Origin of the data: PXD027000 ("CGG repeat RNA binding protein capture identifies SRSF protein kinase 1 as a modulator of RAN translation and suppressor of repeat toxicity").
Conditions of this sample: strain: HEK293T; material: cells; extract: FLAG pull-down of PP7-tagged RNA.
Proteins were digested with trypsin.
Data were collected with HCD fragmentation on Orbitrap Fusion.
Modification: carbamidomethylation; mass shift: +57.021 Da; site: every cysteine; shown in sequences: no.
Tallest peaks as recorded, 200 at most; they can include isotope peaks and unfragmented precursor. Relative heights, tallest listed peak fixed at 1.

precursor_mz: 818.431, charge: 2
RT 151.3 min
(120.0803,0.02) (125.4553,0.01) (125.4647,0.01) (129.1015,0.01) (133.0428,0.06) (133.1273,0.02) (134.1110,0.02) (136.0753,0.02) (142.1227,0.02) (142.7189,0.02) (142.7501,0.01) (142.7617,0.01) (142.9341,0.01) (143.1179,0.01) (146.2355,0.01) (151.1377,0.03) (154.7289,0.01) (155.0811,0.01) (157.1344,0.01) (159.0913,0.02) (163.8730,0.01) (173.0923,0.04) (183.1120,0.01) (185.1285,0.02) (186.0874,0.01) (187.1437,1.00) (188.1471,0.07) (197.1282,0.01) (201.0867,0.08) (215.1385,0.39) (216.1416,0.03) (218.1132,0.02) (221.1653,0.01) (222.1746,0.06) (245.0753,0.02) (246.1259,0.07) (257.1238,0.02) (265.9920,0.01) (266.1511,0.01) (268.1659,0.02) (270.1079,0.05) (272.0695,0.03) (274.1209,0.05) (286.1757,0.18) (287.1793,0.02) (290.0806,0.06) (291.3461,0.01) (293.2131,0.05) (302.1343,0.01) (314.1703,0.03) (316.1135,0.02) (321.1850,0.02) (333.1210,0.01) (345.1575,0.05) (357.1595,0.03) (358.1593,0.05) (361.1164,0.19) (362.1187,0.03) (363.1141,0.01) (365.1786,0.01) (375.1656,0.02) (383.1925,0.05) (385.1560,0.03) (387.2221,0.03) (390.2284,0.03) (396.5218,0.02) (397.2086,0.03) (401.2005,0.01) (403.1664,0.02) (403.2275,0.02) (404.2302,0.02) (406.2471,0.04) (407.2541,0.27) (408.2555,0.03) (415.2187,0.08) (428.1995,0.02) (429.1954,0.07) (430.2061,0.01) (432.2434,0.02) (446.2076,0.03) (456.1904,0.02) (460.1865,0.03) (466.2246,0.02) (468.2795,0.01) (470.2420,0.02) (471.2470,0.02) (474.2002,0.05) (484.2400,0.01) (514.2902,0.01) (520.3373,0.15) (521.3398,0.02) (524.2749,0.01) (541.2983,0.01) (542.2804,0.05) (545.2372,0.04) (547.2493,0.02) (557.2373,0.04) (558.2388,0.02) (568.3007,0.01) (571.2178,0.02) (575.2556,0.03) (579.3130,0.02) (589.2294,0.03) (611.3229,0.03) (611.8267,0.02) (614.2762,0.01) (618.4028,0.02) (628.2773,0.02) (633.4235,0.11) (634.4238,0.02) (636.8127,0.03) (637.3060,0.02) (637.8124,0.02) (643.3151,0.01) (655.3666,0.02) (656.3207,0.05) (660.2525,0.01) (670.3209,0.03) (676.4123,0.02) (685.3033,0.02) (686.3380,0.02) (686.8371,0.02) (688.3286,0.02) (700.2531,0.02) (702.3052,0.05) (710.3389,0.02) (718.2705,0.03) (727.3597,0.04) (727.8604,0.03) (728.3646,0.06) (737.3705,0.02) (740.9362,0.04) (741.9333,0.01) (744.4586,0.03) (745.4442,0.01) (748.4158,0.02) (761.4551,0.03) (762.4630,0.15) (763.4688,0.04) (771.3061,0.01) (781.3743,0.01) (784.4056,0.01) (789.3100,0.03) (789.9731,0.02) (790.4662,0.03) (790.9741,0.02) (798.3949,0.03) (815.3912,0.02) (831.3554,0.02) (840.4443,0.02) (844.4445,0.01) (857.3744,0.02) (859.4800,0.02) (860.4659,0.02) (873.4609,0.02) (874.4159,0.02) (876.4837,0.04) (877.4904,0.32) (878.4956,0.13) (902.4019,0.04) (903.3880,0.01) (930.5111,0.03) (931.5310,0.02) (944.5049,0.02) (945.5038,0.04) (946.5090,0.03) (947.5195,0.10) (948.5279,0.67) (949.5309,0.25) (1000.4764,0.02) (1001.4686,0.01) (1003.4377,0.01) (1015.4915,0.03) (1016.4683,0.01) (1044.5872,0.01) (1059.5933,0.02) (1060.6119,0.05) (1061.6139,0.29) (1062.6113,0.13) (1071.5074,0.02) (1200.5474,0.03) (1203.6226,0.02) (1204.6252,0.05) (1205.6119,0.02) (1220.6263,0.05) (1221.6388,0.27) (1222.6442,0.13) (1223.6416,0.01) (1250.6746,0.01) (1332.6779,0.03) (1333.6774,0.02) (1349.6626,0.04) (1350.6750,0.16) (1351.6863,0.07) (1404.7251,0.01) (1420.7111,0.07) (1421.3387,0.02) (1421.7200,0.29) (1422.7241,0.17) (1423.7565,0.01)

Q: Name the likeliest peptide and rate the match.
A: TIAECLADELINAAK[+4.0251] (prob. 0.99)

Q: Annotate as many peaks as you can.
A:
133.0428,imm. C(cam)
133.1273,y1-H2O
134.1110,y1-NH3
151.1377,y1
157.1344,int IA-CO
173.0923,int AE-CO
185.1285,int IA
186.0874,int NA
187.1437,a2
188.1471,a2 isotope
197.1282,b2-H2O
201.0867,int AE
215.1385,b2
216.1416,b2 isotope
222.1746,y2
245.0753,int DE
246.1259,int CL-CO
257.1238,int NAA
268.1659,b3-H2O
272.0695,int EC-H2O
274.1209,int CL
286.1757,b3
287.1793,b3 isotope
290.0806,int EC
293.2131,y3
314.1703,int IAE
316.1135,int ADE
345.1575,int CLA
358.1593,int DEL
361.1164,int AEC
362.1187,int AEC isotope
385.1560,int ECL-H2O
387.2221,a4
390.2284,y4-NH3
397.2086,b4-H2O
403.1664,int ECL
407.2541,y4
408.2555,y4 isotope
415.2187,b4
429.1954,int LADE
460.1865,int CLAD
471.2470,int DELI
474.2002,int IAEC
520.3373,y5
521.3398,y5 isotope
557.2373,b5-H2O
558.2388,b5-H2O isotope
611.3229,y11^2
611.8267,y11^2 isotope
633.4235,y6
634.4238,y6 isotope
670.3209,b6-H2O
688.3286,b6
744.4586,y7-H2O
745.4442,y7-NH3
762.4630,y7
763.4688,y7 isotope
859.4800,y8-H2O
860.4659,y8-NH3
877.4904,y8
878.4956,y8 isotope
930.5111,y9-H2O
948.5279,y9
949.5309,y9 isotope
1003.4377,b9
1044.5872,y10-NH3
1061.6139,y10
1062.6113,y10 isotope
1203.6226,y11-H2O
1204.6252,y11-NH3
1221.6388,y11
1222.6442,y11 isotope
1223.6416,y11 2nd isotope
1332.6779,y12-H2O
1333.6774,y12-H2O isotope
1350.6750,y12
1351.6863,y12 isotope
1421.7200,y13
1422.7241,y13 isotope

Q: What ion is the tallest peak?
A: It is a2 at m/z 187.1437: the first 2 residues (TI), charge 1+, minus CO.